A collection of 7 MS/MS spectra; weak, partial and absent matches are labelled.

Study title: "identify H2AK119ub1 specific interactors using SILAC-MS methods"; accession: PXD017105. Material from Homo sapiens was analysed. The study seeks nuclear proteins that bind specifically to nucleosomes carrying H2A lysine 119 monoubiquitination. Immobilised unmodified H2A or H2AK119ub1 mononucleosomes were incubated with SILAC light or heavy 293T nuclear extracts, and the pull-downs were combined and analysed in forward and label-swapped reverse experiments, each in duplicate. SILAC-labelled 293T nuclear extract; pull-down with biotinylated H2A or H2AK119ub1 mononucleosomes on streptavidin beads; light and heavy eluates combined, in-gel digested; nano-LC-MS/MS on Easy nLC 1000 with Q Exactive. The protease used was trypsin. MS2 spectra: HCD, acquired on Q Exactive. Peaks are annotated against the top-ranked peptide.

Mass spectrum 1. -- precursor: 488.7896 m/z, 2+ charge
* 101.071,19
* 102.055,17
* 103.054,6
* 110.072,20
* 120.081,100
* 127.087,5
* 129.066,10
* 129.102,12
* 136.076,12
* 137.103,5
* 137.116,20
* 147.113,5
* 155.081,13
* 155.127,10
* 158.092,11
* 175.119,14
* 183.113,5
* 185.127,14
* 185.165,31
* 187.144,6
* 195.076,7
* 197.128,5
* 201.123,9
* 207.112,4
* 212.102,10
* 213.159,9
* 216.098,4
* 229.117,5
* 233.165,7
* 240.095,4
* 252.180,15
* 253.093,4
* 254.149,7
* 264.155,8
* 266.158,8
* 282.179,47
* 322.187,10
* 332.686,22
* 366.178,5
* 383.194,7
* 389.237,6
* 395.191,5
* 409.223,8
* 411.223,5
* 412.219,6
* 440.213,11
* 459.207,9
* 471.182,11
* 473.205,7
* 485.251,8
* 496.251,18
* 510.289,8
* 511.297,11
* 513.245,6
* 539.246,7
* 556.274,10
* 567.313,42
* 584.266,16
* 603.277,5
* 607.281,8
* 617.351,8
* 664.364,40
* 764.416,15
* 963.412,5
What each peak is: immonium H at 110.072, immonium F at 120.081, y1-H2O at 137.116, y1 at 155.127, a2 at 185.165, b2 at 213.159, y2 at 252.180, int LDH at 366.178, y3 at 389.237, int FLDH at 513.245, y5 at 617.351, y6 at 764.416
Top hit: VLFLDHPK(+8)
Estimated confidence: 70%
Other possibilities: -

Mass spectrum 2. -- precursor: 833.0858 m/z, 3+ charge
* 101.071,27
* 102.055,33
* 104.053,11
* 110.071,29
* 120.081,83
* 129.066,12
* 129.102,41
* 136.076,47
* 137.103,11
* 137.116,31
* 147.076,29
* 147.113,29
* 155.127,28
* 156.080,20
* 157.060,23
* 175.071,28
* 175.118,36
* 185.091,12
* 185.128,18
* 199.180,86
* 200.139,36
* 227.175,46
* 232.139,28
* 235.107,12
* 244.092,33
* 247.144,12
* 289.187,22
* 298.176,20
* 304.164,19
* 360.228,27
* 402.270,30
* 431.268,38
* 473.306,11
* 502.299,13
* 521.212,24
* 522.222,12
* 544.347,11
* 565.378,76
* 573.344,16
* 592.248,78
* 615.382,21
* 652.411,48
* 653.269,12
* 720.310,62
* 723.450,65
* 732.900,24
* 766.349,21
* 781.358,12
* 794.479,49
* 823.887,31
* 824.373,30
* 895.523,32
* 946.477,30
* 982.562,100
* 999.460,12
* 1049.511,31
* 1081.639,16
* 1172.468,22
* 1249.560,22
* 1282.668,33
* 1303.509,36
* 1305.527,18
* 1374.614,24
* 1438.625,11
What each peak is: immonium Q at 101.071, immonium E at 102.055, immonium M at 104.053, immonium H at 110.071, y1-H2O at 137.116, a2 at 147.076, y1 at 155.127, b2-H2O at 157.060, b2 at 175.071, b3-H2O at 244.092, int PSL at 298.176, y5 at 565.378, y6 at 652.411, int PEHSAM at 653.269, y7 at 723.450, y8 at 794.479, y9 at 895.523, y10 at 982.562, y11 at 1081.639, b12 at 1172.468, b13 at 1303.509
Top hit: SSSSSSQPEHSAMLVSTAASPSLIK(+8)
Estimated confidence: 90%
Other possibilities: -

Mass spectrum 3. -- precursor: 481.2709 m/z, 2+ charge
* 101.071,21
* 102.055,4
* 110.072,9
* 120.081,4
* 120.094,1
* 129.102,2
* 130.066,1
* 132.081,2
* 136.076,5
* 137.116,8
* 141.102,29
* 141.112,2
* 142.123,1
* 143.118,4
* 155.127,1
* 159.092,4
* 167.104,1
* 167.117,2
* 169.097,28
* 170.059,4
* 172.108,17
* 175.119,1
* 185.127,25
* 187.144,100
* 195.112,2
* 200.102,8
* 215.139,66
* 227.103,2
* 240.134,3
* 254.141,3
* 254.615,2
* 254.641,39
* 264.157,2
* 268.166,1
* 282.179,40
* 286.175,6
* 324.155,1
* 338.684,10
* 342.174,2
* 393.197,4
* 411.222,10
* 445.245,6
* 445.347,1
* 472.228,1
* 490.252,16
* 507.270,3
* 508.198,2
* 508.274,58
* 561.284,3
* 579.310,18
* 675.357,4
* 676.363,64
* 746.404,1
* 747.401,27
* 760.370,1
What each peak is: immonium E at 102.055, int AP-CO at 141.102, y1-H2O at 167.117, int AP at 169.097, y1 at 185.127, a2 at 187.144, int PP at 195.112, b2 at 215.139, int PE at 227.103, int APA at 240.134, y4^2 at 254.641, b3-H2O at 268.166, int LAP at 282.179, b3 at 286.175, int PPE at 324.155, y6^2 at 338.684, y3 at 411.222, y4 at 508.274, y5 at 579.310, y6 at 676.363, y7 at 747.401
Top hit: TLAPAPPER(+10)
Estimated confidence: 99%
Other possibilities: -

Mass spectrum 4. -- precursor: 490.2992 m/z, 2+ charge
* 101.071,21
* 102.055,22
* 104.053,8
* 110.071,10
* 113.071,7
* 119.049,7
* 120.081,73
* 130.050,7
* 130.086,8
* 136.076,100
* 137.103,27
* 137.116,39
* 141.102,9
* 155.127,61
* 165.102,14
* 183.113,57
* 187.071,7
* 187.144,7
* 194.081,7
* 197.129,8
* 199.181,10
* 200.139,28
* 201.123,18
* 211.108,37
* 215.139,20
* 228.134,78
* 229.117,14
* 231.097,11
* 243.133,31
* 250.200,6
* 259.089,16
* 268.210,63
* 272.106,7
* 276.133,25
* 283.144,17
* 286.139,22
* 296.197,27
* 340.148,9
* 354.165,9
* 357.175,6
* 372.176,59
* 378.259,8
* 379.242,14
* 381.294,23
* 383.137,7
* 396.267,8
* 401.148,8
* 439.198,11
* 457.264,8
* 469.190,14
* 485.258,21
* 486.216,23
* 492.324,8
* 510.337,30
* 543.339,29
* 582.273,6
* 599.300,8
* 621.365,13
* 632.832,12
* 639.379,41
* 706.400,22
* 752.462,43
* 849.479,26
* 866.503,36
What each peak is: immonium E at 102.055, y1-H2O at 137.116, y1 at 155.127, a2 at 200.139, b2-NH3 at 211.108, b2 at 228.134, y2-H2O at 250.200, y2 at 268.210, int IEE-H2O at 354.165, int NIE at 357.175, int IEE at 372.176, y3 at 381.294, int IEEL at 485.258, int NIEE at 486.216, y4-H2O at 492.324, y4 at 510.337, b5-NH3 at 582.273, b5 at 599.300, y5-H2O at 621.365, y5 at 639.379, y6 at 752.462, y7-NH3 at 849.479, y7 at 866.503
Top hit: LNIEELLK(+8)
Estimated confidence: 99%
Other possibilities: -

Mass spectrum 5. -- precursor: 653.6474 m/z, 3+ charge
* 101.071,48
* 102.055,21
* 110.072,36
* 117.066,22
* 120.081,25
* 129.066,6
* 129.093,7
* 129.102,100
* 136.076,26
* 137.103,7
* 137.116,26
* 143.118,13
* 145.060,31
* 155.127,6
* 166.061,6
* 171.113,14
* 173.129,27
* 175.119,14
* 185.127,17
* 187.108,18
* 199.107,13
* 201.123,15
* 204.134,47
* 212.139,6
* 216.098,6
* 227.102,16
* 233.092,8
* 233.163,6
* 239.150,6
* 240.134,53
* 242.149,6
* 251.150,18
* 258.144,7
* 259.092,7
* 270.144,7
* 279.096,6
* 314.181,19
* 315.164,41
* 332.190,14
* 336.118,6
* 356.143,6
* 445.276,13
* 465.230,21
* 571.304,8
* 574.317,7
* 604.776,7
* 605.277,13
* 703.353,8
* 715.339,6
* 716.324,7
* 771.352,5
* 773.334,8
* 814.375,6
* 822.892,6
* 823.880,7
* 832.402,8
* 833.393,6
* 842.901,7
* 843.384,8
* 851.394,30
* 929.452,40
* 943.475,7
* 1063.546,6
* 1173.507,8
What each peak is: no assignments
Top hit: unknown

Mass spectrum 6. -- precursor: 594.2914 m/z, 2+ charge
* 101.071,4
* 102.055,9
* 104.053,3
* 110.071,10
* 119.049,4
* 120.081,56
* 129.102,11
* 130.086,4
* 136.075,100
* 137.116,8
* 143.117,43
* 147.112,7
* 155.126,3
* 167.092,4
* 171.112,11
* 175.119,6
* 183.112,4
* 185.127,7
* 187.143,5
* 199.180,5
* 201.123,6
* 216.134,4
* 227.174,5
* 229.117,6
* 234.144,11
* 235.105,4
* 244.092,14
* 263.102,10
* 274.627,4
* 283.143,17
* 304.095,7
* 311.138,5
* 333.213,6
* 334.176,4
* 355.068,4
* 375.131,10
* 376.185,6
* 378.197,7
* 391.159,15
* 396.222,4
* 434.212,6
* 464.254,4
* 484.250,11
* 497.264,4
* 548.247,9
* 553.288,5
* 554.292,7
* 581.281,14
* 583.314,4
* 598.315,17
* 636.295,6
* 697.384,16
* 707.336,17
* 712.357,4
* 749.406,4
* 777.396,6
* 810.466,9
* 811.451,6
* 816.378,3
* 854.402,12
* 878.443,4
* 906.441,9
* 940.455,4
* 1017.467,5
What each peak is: immonium M at 104.053, immonium F at 120.081, y1-H2O at 129.102, y1-NH3 at 130.086, immonium Y at 136.075, a2 at 143.117, y1 at 147.112, b2 at 171.112, y2-H2O at 216.134, y2 at 234.144, int AD(cam) at 244.092, int YF-CO at 283.143, int D(cam)M at 304.095, int YF at 311.138, y3 at 333.213, b3 at 334.176, int AD(cam)M at 375.131, int FAD(cam) at 391.159, y4 at 464.254, y5 at 636.295, y6 at 707.336, y7 at 854.402, y8 at 1017.467
Top hit: GIYFAD(cam)MVSK
Estimated confidence: 75%
Other possibilities: -

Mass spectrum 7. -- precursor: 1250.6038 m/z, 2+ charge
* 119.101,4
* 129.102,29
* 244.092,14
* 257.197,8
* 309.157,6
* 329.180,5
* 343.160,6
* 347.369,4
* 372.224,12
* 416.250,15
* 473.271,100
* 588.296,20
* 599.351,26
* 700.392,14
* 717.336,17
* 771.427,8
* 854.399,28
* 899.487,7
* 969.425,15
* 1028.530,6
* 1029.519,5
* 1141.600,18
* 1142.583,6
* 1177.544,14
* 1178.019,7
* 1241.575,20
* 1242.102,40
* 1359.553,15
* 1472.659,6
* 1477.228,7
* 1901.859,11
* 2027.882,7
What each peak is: y1-H2O at 129.102, int DQ at 244.092, b2 at 257.197, int QVT at 329.180, int DQV at 343.160, b3 at 372.224, y4 at 416.250, y5 at 473.271, y6 at 588.296, b5 at 599.351, b6 at 700.392, y7 at 717.336, b7 at 771.427, y8 at 854.399, b8 at 899.487, y9 at 969.425, b9 at 1028.530, b10 at 1141.600, b21^2 at 1177.544, y21-NH3^2 at 1178.019, parent-H2O^2 at 1241.575, parent-NH3^2 at 1242.102, y13 at 1472.659, y17 at 1901.859
Top hit: KKDQVTAQEIFQDN(deam)HEDGPTAK
Estimated confidence: 99%
Other possibilities: -